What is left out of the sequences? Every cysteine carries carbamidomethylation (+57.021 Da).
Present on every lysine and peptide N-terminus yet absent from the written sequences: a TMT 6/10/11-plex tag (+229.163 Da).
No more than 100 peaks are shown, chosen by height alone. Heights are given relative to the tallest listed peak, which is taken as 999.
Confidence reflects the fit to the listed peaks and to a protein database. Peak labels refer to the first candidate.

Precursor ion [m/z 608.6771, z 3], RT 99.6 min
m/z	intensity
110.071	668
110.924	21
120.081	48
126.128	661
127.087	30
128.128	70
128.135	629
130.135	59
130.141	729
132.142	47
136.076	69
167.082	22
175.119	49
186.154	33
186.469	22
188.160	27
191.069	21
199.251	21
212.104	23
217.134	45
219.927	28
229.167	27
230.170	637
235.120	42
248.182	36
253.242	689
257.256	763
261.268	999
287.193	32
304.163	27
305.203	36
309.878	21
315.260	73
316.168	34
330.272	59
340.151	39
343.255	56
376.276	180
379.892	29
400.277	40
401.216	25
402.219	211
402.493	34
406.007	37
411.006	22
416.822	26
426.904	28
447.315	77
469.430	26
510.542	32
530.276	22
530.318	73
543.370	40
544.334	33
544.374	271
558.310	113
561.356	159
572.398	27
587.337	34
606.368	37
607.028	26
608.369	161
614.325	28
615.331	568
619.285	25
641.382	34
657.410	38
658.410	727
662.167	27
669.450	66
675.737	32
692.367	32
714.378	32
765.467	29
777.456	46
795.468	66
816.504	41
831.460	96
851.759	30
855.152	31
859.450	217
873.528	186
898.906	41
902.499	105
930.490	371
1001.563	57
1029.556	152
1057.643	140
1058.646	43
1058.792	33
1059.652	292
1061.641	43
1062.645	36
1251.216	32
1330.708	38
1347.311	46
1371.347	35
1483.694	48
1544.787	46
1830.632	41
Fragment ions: 376.276 y1+ +K, 447.315 y2+ +A, 561.356 y3+ +N, 658.410 y4+ +P, 795.468 y5+ +H, 287.193 b1+ +G, 402.219 b2+ +N(+0.98), 558.310 b4+ +GV, 615.331 b5+ +G, 859.450 b7+ +PF, 930.490 b8+ +A, 1029.556 b9+ +V, 544.334 y3-NH3+, 641.382 y4-NH3+, 530.318 a4+, 587.337 a5+, 831.460 a7+, 902.499 a8+, 1001.563 a9+, 316.168 PFA internal, 401.216 VGPF internal, 110.071 imm(H), 120.081 imm(F), 230.170 whole tag, 126.128 tag reporter, 128.128 tag reporter, 128.135 tag reporter, 130.135 tag reporter, 130.141 tag reporter
Call: GN(+0.98)GVGPFAVHPNAK
Match confidence: 99%
PTMs: deamidation on N2 | Chemical formula: C77[13C]8H132N20[15N]2O22 | Mass error: -0.1 ppm | Matched intensity: 54% | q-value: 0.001 | From protein: Cilia- and flagella-associated protein 43 (MGAL_10B058930, A0A8B6DYY6) | Location: 52-65 | Protein's organism: Mytilus galloprovincialis | Neutral mass: 1823.009 Da

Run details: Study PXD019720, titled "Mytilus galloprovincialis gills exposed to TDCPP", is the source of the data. Origin (species): Mytilus galloprovincialis. Recorded for this sample: run type: fraction series; material: gills; mixed conditions: control, solvent control (acetone) and TDCPP 10 µg/L at 7 and 28 days; extract: high pH reversed-phase peptide fraction; fraction: fraction 5. Cleavage enzyme: trypsin. Spectrometer: LTQ Orbitrap Elite.